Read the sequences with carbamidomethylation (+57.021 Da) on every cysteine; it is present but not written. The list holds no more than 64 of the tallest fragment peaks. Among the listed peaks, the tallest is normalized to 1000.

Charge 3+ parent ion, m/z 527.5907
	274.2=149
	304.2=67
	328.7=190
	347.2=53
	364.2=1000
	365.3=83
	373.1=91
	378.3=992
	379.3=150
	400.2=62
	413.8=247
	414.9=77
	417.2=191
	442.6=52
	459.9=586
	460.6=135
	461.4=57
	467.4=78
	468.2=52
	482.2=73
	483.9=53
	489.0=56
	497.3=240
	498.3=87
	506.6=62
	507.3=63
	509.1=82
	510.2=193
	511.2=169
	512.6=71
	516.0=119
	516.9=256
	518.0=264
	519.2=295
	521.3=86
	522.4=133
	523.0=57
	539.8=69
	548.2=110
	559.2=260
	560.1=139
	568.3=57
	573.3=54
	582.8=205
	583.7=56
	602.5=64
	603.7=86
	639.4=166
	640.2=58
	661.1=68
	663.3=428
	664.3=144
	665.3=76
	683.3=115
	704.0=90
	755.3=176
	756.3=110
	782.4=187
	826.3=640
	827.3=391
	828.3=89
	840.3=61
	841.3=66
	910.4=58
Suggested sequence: RIECPVYDMIER
Est. probability: 99%
PTMs: only the fixed ones; Elemental formula: C67H109N19O21S2; Calculated mass: 1579.7487 Da; Share of listed intensity explained: 47%; Neutral mass: 1579.750 Da; Order not fixed by the main ion series: R1-C4, E11-R12
Matched peaks:
ion	m/z
y2	304.2
b5²⁺	328.7
b6²⁺	378.3
y3-NH3	400.2
y6²⁺	413.8
y3	417.2
b7²⁺	459.9
y4	548.2
b4	559.2
b9²⁺ or y9-H2O²⁺	582.8
b10²⁺	639.4
y5	663.3
y5 M+1	664.3
b11²⁺ or y11-H2O²⁺	704.0
b6	755.3
b6 M+1	756.3
y6	826.3
y6 M+1	827.3

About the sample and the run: Untargeted LC-MS runs of samples labelled Opuntia (prickly pear cactus), in two groups coded E and EndoR that were acquired on different occasions. Digestion was done with trypsin. Peptides were fragmented with CID. Low-resolution MS/MS; allow 0.5 m/z on fragment masses.